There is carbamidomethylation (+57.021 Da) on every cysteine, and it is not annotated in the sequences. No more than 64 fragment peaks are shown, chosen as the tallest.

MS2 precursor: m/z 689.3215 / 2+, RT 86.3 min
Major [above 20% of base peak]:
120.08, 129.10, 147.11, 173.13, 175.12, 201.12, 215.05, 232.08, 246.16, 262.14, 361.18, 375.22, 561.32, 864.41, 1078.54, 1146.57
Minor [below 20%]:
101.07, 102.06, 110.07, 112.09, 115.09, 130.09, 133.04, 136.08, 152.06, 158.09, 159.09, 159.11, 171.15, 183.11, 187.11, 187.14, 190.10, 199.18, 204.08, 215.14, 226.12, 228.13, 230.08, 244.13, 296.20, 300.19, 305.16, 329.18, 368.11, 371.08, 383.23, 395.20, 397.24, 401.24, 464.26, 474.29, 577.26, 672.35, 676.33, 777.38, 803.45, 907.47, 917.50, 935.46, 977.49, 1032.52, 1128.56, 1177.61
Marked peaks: y1 (147.11) | b2 (232.08) | y2 (262.14) | y1-H2O (129.10) | y3 (375.22) | y5 (561.32) | y10 (1146.57) | a2 (204.08) | internal SVL (300.19) | y1-NH3 (130.09) | y9 (1032.52) | y8 (917.50) | y2-H2O (244.13) | y7 (803.45) | imm(C(cam)) (133.04) | y4 (474.29) | imm(E) (102.06) | y10-H2O (1128.56)
Sequences that fit:
* ACNDNLESVLDK | 99%
PTMs: only the fixed ones
Chemical formula: C55H92N16O23S
Theoretical neutral mass: 1376.6242 Da
Mass error: +3.1 ppm
Bonds covered: 9 of 11
Source protein: Cathepsin B-like cysteine proteinase 6 (cpr-6, P43510)
Protein positions: 17-28
Organism: Caenorhabditis elegans

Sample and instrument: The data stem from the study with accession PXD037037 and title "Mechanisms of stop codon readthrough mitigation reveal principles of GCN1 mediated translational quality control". Species listed for the study: Caenorhabditis elegans and Homo sapiens. The enzyme used for digestion was trypsin. Fragmentation by HCD; spectra measured on Q Exactive HF.